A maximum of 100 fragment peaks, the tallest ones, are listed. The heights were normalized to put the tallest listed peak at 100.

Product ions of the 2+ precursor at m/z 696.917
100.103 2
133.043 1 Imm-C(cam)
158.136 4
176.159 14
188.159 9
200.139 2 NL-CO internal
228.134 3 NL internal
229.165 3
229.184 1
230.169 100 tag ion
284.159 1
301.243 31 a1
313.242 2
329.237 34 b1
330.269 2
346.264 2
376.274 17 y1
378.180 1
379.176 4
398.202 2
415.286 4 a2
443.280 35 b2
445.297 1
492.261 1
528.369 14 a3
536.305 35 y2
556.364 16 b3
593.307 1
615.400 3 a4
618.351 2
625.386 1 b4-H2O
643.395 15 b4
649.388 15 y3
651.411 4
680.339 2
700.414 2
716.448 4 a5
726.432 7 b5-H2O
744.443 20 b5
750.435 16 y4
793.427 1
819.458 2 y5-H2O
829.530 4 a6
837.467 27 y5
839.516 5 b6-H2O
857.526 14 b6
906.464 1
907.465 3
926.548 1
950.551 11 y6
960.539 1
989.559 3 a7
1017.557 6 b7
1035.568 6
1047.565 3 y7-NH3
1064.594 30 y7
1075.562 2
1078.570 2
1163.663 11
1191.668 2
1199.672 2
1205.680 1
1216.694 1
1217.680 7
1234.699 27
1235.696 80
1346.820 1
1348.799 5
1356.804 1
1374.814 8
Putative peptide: [+229.1629]-VNLSTIC[+57.0215]K[+229.1629]
Probability correct: 99%
Could also be: none
Calculated monoisotopic mass: 1391.8212 Da
Explained intensity: 68%
Bonds covered: 7 of 7
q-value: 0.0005
From protein: Chitin-binding type-2 domain-containing protein (NEMVEDRAFT_v1g54942, A7SND6)
Species: Nematostella vectensis
Measured neutral mass: 1391.819 Da
Residues whose order the peaks leave open: none

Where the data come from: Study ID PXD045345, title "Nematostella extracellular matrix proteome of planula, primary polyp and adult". The sample originates from Nematostella vectensis. Sample conditions: material: decellularized mesoglea (extracellular matrix). The proteins were cleaved with trypsin. These spectra were measured on Q Exactive.